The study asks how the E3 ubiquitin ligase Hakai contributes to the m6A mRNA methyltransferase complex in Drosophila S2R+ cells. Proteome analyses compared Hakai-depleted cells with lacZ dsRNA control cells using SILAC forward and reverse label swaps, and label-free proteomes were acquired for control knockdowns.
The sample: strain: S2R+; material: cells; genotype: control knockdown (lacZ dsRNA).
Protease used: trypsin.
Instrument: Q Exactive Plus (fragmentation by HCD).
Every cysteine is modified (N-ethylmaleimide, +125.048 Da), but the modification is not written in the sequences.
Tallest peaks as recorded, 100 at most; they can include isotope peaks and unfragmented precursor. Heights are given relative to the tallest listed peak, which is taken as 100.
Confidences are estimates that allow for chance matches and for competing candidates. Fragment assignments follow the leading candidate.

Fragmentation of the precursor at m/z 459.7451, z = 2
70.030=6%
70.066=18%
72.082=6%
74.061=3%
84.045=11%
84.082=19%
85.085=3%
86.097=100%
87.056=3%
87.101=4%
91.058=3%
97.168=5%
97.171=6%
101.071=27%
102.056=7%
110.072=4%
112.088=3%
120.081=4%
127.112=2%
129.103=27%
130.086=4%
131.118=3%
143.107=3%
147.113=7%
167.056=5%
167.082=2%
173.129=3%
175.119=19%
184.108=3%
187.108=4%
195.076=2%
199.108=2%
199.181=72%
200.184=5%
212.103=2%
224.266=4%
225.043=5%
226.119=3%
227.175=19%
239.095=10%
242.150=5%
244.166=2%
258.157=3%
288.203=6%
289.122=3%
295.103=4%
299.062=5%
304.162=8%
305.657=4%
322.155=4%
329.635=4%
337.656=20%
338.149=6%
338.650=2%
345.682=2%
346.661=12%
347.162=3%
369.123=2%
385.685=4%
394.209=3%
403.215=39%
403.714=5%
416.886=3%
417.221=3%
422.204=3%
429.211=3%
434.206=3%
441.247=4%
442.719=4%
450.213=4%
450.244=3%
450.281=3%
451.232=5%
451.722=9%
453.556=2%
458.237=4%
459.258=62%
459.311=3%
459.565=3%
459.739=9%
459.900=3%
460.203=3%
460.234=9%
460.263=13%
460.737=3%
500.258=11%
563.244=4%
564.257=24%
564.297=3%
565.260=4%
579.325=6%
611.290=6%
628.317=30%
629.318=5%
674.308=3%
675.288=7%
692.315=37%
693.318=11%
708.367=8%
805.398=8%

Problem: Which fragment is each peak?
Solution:
y1 175.119
y2 322.155
y3 450.213
y4 564.257
y5 692.315
y5++ 346.661
y6 805.398
b2 227.175
y2-CH4SO 258.157
y4-CH4SO 500.258
y5-CH4SO 628.317
y5-NH3 675.288
y5-NH3++ 338.149
b5-H2O 579.325
a2 199.181
parent-NH3++ 451.232
int(LQ) 242.150
imm Q-NH3 84.045
imm L/I 86.097
imm N 87.056
imm Q 101.071
imm R-NH3 112.088
imm L/I M+1 87.101
a2 M+1 200.184
y5-NH3++ M+1 338.650
y5++ M+1 347.162
y4 M+1 565.260
y5-CH4SO M+1 629.318
y5 M+1 693.318

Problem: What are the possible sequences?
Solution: LLQNQM(ox)R (99%)